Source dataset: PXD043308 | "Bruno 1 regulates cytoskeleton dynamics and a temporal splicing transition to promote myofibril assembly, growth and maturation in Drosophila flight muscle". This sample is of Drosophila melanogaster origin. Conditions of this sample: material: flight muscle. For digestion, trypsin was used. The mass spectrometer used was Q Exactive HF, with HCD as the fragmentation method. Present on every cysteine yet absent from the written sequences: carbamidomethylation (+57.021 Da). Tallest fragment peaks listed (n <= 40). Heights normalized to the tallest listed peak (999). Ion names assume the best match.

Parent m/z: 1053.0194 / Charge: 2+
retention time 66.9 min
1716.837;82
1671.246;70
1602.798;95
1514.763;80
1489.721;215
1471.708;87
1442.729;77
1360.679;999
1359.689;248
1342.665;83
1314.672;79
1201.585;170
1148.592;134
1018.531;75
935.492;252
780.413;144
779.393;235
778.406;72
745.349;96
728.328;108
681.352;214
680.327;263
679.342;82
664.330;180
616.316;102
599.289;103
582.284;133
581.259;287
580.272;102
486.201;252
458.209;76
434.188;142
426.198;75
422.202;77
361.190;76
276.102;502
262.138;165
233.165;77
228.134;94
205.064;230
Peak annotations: 205.064 (b2), 228.134 (int LN), 262.138 (y2), 276.102 (b3), 426.198 (int PDNV), 434.188 (y4), 486.201 (b5-NH3), 581.259 (y5), 599.289 (b6-NH3), 616.316 (b6), 680.327 (y6), 728.328 (b7-NH3), 745.349 (b7), 778.406 (b8-CH4SO), 779.393 (y7), 935.492 (y9), 1148.592 (y11), 1342.665 (y13-H2O), 1360.679 (y13), 1471.708 (y14-H2O), 1489.721 (y14), 1602.798 (y15), 1716.837 (y16)
Best hit: GM(ox)ALNLEPDNVGVVVFGN(deam)DK (98%)
Elemental formula: C91H145N23O32S
Calculated mass: 2104.0147 Da
Precursor error: +4.5 ppm
Bond coverage: 13 of 19
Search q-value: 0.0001
Protein match: ATP synthase subunit alpha, mitochondrial (blw, P35381)
Residues: 103-122
Residues whose order the peaks leave open: G1-M2, P8-D9, N10-V11, G12-V13, G17-N18, D19-K20